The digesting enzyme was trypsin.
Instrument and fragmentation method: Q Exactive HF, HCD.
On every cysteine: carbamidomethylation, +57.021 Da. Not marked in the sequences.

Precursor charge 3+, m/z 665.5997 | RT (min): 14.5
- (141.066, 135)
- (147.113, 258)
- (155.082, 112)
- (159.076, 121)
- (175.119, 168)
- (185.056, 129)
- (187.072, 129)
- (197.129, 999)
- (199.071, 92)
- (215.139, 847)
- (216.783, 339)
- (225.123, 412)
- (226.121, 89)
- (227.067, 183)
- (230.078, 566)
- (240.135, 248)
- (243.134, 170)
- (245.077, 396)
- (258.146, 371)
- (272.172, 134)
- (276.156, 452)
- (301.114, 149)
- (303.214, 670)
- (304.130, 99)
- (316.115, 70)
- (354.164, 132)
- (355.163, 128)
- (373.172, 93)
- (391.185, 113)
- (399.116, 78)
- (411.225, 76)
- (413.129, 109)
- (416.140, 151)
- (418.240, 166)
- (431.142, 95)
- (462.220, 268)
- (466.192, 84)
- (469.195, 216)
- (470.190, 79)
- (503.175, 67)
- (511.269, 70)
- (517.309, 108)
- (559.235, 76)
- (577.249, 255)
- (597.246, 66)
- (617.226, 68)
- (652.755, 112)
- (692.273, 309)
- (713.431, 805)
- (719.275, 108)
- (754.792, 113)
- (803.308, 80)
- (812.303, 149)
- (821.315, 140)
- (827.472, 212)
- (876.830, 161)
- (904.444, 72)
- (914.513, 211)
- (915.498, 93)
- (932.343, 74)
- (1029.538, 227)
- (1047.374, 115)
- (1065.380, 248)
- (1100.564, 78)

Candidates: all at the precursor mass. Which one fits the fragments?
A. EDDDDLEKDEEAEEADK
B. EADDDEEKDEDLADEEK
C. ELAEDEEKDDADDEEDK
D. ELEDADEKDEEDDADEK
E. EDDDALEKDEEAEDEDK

D
Matched b and y fragment ions: 3 for A, 6 for B, 6 for C, 14 for D and 3 for E.

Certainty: 0.99
Peak labels: 215.139 a2+ | 276.156 y2+ | 225.123 b2-H2O+ | 245.077 internal ED | 258.146 y2-H2O+ | 692.273 y6+ | 462.220 y4+ | 147.113 y1+ | 577.249 y5+ | 1065.380 y9+ | 469.195 b4-H2O+ | 227.067 internal ED-H2O | 243.134 b2+ | 876.830 y15++ | 812.303 y14++ | 821.315 y7+ | 354.164 b3-H2O+ | 187.072 internal DA | 159.076 internal DA-CO | 1047.374 y9-H2O+ | 391.185 y3+ | 754.792 y13++ | 652.755 y11-H2O++ | 719.275 y12++ | 431.142 internal EDAD | 373.172 y3-H2O+ | 803.308 y7-H2O+ | 559.235 y5-H2O+ | 932.343 y8-H2O+ | 316.115 internal EDA | 597.246 y10++